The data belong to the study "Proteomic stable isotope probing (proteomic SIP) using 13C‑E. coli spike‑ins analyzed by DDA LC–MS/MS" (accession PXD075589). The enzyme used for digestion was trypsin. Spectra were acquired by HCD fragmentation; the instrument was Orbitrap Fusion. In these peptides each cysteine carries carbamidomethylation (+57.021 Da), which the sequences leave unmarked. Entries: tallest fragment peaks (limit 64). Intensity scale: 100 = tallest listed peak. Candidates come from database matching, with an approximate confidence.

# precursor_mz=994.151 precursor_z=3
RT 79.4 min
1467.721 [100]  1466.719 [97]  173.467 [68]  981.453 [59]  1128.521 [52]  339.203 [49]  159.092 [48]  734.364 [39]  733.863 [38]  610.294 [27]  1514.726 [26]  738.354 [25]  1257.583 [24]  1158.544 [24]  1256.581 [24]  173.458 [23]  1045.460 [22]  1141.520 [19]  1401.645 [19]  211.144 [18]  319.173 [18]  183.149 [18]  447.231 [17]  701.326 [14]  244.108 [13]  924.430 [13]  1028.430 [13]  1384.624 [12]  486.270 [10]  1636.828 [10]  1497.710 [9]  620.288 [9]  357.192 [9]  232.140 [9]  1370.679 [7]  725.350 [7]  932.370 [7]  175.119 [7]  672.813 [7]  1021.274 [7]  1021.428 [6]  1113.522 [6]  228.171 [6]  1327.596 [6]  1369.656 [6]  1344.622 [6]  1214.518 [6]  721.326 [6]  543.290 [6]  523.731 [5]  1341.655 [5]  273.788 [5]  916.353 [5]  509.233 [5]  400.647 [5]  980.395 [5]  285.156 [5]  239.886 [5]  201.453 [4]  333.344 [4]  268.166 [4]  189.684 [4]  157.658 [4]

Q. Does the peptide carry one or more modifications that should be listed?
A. The answer is no.

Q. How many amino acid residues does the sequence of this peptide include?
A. Residues: 25.

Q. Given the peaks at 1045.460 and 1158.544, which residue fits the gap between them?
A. Subtraction gives 113.084, which matches the residue mass of leucine or isoleucine (L/I) (113.084).

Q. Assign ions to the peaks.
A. 175.12 is y1 +R, 232.14 is y2 +G, 319.17 is y3 +S, 447.23 is y4 +Q, 610.29 is y5 +Y, 738.35 is y6 +Q, 924.43 is y7 +W, 981.45 is y8 +G, 1128.52 is y9 +F, 1256.58 is y10 +Q, 1369.66 is y11 +L, 1466.72 is y12 +P, 733.86 is y12(2+), 1636.83 is y14 +GL, 932.37 is b8, 1045.46 is b9 +L, 1158.54 is b10 +L, 1344.62 is b11 +W, 1401.65 is b12 +G, 1514.73 is b13 +L, 721.33 is y6-NH3, 725.35 is y12-NH3(2+), 1028.43 is b9-NH3, 1141.52 is b10-NH3, 1327.60 is b11-NH3, 1384.62 is b12-NH3, 1497.71 is b13-NH3, 183.15 is int LP-CO, 211.14 is int LP, 244.11 is int WG, 268.17 is int GLP, 339.20 is int PLQ, 357.19 is int LWG, 486.27 is int PLQF, 543.29 is int PLQFG, 159.09 is imm(W), 734.36 is y12(2+) iso1, 1257.58 is y10 iso1, 1467.72 is y12 iso1

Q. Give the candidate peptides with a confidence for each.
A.
1. YGPENEQNLLWGLPLQFGWQYQSGR | 99%

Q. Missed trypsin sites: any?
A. There are none.

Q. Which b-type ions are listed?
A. b8, b9, b10, b11, b12 and b13.